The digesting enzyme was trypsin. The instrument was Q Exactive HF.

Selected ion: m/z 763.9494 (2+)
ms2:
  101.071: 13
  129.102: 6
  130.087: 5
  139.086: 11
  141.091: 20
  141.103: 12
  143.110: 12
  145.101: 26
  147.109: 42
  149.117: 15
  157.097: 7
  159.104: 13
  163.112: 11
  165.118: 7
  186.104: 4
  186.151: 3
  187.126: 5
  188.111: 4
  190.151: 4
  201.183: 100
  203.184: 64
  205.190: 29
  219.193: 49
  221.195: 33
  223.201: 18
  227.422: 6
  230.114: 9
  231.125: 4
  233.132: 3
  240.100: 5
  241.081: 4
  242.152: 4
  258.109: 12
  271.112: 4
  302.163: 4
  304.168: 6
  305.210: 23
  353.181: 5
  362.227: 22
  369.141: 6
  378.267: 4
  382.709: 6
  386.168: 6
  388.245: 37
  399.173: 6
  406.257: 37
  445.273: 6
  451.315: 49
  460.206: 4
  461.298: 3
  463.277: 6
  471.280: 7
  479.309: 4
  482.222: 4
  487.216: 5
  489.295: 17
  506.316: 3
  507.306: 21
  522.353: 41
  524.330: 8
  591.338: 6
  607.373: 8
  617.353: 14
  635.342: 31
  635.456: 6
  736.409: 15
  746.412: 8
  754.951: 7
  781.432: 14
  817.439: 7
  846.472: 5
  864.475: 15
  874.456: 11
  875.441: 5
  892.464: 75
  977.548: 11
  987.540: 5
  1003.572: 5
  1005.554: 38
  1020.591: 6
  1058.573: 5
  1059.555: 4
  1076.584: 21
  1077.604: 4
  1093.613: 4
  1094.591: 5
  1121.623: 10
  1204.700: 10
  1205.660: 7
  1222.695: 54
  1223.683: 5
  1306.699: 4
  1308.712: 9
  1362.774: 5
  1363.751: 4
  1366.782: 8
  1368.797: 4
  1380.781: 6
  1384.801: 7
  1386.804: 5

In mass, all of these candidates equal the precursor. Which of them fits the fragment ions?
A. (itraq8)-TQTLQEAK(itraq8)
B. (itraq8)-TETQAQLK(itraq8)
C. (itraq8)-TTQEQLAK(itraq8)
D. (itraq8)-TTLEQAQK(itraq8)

It's C: (itraq8)-TTQEQLAK(itraq8).

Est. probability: 90%
Explained peaks:
b5	892.464
y1	451.315
y2	522.353
b6	1005.554
b1	406.257
intact tag	305.210
b7	1076.584
b2	507.306
b2-H2O	489.295
b3-H2O	617.353
imm. Q	101.071
a6	977.548
b5-H2O	874.456
a3	607.373
parent-H2O 2+	754.951
internal QEQ	386.168
y6	1020.591
b5-NH3	875.441
b6-H2O	987.540
b7-H2O	1058.573
y6-NH3	1003.572
a1	378.267
b7-NH3	1059.555
a2	479.309